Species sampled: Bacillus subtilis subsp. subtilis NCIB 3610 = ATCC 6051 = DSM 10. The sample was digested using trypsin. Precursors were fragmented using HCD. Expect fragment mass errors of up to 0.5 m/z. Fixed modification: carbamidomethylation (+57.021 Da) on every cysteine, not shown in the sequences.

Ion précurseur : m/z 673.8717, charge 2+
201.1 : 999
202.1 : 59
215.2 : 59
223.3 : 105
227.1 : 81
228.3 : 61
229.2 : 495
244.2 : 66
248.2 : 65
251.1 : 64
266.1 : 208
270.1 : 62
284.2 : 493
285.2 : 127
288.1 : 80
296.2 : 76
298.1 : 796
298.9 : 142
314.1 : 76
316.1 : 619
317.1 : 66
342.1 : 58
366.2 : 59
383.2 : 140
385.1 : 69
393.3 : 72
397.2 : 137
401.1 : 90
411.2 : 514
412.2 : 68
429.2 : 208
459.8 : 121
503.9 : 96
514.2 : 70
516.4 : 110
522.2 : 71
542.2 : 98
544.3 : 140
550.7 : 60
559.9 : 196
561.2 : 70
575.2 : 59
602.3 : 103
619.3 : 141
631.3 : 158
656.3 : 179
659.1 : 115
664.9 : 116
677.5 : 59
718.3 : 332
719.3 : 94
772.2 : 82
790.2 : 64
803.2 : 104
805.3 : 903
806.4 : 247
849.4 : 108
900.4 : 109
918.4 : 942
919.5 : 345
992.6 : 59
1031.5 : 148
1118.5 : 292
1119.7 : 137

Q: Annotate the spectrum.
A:
284.2	y2 +HK
397.2	y3 +I
544.3	y4 +F
631.3	y5 +S
718.3	y6 +S
805.3	y7 +S
918.4	y8 +L
459.8	y8++
1031.5	y9 +I
516.4	y9++
1118.5	y10 +S
559.9	y10++
229.2	b2 +DL
316.1	b3 +S
429.2	b4 +I
542.2	b5 +L
803.2	b8 +SSS
266.1	y2-H2O
900.4	y8-H2O
550.7	y10-H2O++
298.1	b3-H2O
411.2	b4-H2O
201.1	a2
288.1	a3
401.1	a4
514.2	a5
664.9	precursor-H2O++
412.2	b4-H2O 13C
719.3	y6 13C
806.4	y7 13C
919.5	y8 13C
1119.7	y10 13C

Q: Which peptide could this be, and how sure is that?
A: {"DLSILSSSFIHK": "99%"}

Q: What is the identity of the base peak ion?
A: You are looking at a2 at m/z 201.1, which corresponds to the first 2 residues (DL), charge 1+, minus CO.

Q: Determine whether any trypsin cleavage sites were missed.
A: No missed sites.